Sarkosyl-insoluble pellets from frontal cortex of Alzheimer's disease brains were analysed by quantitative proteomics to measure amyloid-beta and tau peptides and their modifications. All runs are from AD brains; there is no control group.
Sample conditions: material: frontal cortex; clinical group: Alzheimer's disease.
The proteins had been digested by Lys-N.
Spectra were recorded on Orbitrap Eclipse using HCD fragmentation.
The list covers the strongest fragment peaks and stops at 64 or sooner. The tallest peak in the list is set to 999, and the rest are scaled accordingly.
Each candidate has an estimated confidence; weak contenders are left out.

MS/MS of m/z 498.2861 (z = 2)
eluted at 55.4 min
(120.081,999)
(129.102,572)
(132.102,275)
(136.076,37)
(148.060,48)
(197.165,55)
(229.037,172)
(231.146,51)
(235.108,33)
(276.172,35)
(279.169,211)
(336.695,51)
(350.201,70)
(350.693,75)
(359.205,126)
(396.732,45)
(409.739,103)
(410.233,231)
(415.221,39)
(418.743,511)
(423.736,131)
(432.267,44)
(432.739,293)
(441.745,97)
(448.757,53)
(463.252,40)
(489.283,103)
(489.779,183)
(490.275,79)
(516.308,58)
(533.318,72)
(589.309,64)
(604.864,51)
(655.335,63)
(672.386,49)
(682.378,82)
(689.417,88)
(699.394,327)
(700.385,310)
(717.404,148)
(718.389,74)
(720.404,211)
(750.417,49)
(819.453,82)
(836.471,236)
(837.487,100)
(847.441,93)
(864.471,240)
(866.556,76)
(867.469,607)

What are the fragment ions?
132.10 is y1 +L, 279.17 is y2 +F, 463.25 is y4 +PS, 720.40 is y6 +RT, 867.47 is y7 +F, 276.17 is b2 +KF, 432.27 is b3 +R, 533.32 is b4 +T, 717.40 is b6 +PS, 359.21 is b6 2+, 864.47 is b7 +F, 432.74 is b7 2+, 699.39 is b6-H2O, 350.20 is b6-H2O 2+, 350.69 is b6-NH3 2+, 847.44 is b7-NH3, 423.74 is b7-H2O 2+, 836.47 is a7, 489.28 is p-H2O 2+, 235.11 is internal SF, 120.08 is immonium F

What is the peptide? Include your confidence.
#1 KFRTPSFL (very strong)